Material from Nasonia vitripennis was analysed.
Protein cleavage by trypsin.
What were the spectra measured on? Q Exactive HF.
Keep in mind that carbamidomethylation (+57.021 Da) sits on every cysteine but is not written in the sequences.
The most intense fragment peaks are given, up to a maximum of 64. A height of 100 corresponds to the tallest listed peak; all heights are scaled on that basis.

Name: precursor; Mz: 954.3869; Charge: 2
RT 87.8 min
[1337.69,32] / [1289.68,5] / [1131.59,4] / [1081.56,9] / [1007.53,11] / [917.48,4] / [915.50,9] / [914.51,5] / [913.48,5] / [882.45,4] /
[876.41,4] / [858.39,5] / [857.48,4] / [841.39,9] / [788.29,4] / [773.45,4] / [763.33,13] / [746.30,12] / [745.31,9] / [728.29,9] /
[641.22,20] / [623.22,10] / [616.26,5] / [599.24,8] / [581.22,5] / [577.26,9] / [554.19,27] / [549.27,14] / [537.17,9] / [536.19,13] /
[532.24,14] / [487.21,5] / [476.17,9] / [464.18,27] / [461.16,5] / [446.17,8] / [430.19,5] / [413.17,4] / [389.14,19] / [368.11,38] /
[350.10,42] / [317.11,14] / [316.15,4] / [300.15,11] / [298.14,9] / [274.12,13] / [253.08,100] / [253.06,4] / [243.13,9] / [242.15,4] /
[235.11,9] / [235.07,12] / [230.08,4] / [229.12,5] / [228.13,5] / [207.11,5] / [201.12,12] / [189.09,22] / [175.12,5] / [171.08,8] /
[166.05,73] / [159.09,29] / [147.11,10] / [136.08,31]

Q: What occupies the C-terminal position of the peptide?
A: Methionine, written M.

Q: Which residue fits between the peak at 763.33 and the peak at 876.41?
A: The distance between the peaks is 113.08, which fits the residue mass of leucine or isoleucine (L/I), 113.08.

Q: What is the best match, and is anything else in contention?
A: FSNDLGEIEDFSWDSM(ox)
Estimated probability: 0.99

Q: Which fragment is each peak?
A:
y1: 166.05
y2: 253.08
y3: 368.11
y4: 554.19
y5: 641.22
y6: 788.29
b2: 235.11
b4: 464.18
b5: 577.26
b7: 763.33
b8: 876.41
y2-64: 189.09
y2-18: 235.07
y3-18: 350.10
y5-18: 623.22
b4-18: 446.17
b6-18: 616.26
b7-18: 745.31
b7-17: 746.30
b8-18: 858.39
a2: 207.11
a5: 549.27
DL-28 internal: 201.12
DL internal: 229.12
ND internal: 230.08
EI internal: 243.13
SW internal: 274.12
LGE internal: 300.15
SND internal: 317.11
SWD internal: 389.14
SNDL internal: 430.19
SWDS internal: 476.17
immonium W: 159.09